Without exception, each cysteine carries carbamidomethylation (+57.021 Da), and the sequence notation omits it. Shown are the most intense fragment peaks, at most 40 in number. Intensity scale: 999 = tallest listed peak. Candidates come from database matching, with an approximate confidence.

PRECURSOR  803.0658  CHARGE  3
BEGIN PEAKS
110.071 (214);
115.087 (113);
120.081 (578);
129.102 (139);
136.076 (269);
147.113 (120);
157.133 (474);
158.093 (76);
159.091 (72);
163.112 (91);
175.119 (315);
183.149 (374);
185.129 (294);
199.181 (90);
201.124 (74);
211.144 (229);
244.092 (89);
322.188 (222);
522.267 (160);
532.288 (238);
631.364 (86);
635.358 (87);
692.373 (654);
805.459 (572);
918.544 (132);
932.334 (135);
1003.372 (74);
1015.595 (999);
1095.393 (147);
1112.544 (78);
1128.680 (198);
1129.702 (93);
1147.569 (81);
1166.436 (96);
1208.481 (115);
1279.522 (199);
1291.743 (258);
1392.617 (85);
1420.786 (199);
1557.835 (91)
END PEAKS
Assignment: IAN(+0.98)DSSFNHEYLPILGLAEFR (low); alternatively IANDSSFN(+0.98)HEYLPILGLAEFR (very low)
The site of the modification is ambiguous.
Protein match: Aspartate aminotransferase (GOT1, A0A5F9D445)
Position in protein: 62-82
Species: Oryctolagus cuniculus
Identified fragments for the leading candidate:
110.07	imm(H)
120.08	imm(F)
136.08	imm(Y)
157.13	a2
158.09	y1-NH3
175.12	y1
183.15	LP-CO internal
185.13	b2
211.14	LP internal
322.19	y2
522.27	y4
635.36	y5
692.37	y6
805.46	y7
918.54	y8
1015.60	y9
1128.68	y10
1147.57	y20 2+
1279.52	b11
1291.74	y11
1392.62	b12
1420.79	y12
1557.84	y13

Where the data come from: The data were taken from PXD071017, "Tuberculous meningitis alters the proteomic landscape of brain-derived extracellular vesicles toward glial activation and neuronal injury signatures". The sample was prepared from Oryctolagus cuniculus. Brain tissue EVs isolated by differential centrifugation and size exclusion chromatography; SDS solubilization, trypsin/LysC digestion, C18 desalting; nanoLC-MS/MS on Orbitrap Exploris 240, 110 min gradient, label-free. Recorded for this sample: material: brain-derived extracellular vesicles. Digestion enzyme: trypsin. For these measurements the instrument was Orbitrap Exploris 240.